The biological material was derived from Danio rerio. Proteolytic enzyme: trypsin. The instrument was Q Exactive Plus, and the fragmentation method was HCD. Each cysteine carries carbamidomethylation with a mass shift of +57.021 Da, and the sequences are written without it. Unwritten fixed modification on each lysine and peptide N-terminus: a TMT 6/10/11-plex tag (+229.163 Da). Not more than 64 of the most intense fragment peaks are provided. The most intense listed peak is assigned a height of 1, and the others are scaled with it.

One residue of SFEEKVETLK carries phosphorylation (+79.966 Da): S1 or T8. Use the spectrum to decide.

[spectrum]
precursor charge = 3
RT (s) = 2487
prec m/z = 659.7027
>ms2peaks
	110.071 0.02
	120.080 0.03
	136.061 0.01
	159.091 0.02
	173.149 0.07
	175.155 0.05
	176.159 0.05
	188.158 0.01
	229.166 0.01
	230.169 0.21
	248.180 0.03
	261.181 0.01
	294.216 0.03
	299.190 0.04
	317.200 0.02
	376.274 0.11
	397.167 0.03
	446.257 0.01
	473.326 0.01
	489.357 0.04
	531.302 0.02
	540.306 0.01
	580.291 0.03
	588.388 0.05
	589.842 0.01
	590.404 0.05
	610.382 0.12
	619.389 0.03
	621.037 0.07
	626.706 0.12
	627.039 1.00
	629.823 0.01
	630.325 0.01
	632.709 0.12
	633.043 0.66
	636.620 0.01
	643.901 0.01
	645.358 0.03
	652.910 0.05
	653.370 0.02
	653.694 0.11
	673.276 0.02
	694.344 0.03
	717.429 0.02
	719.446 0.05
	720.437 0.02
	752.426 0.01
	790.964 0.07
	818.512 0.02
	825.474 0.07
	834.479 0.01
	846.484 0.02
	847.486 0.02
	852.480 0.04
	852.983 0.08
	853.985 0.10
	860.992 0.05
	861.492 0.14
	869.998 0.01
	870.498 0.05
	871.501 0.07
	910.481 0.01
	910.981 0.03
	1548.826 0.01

The evidence from y6²⁺ at 588.388, y3 at 590.404 and y9²⁺ at 790.964 fits S1 and not T8. Position of the modification: S1. Written out: S[Phospho]FEEKVETLK.

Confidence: 99%
Explained peaks: 120.080 imm(F), 230.169 intact tag, 376.274 y1, 397.167 b1, 446.257 b2-H3PO4, 489.357 y2, 531.302 b5-H3PO4²⁺, 580.291 b5²⁺, 588.388 y6²⁺, 590.404 y3, 627.039 p-H3PO4³⁺, 629.823 b6²⁺, 630.325 b6²⁺ M+1, 643.901 y7-H2O²⁺, 645.358 b7-H3PO4²⁺, 652.910 y7²⁺, 653.694 p-H2O³⁺, 673.276 b3, 694.344 b7²⁺, 717.429 y8²⁺, 719.446 y4, 752.426 b9-H3PO4²⁺, 790.964 y9²⁺, 818.512 y5